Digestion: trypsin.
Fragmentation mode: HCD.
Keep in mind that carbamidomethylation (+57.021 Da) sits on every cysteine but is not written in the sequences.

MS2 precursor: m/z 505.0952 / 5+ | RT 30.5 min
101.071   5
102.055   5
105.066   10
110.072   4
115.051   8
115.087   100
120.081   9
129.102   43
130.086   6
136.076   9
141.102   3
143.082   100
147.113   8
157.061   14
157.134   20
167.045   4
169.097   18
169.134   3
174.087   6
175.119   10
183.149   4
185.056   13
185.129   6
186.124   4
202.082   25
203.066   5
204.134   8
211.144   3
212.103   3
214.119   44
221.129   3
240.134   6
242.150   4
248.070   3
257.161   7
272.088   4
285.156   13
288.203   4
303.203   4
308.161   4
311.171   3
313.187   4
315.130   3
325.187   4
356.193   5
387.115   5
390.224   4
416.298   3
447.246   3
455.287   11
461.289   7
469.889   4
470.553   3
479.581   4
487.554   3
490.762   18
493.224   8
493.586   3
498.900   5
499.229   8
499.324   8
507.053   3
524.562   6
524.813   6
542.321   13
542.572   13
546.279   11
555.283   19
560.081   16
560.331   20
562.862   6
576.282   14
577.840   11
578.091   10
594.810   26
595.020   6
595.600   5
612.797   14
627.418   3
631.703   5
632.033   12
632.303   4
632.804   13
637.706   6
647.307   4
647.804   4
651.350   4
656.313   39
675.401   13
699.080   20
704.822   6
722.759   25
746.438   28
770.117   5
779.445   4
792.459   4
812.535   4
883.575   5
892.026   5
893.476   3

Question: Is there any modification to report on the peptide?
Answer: No, none to report.

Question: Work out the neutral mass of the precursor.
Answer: In daltons, 2520.440, from (m/z − 1.00728) × 5.

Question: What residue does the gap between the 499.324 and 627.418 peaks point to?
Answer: Difference 128.094, in line with lysine (K) (residue mass 128.095).

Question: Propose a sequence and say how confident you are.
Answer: AAAAAAALQAKSDEKAAVAGKKPVVGK - 99%

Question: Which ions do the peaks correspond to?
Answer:
101.071: Q immonium
102.055: E immonium
115.087: a2
129.102: y1-H2O
130.086: y1-NH3
143.082: b2
147.113: y1
157.134: internal-AL-CO
185.056: internal-SD-H2O
185.129: internal-AL
186.124: a3
203.066: internal-SD
204.134: y2
214.119: b3
242.150: internal-LQ
257.161: a4
285.156: b4
303.203: y3
313.187: internal-ALQ
356.193: b5
461.289: y14+++
499.324: y5
562.862: y12++
595.020: y18+++
627.418: y6
637.706: y19+++
675.401: y20+++
699.080: y21+++
722.759: y22+++
746.438: y23+++
770.117: y24+++
792.459: y16++
812.535: y8
883.575: y9
892.026: y18++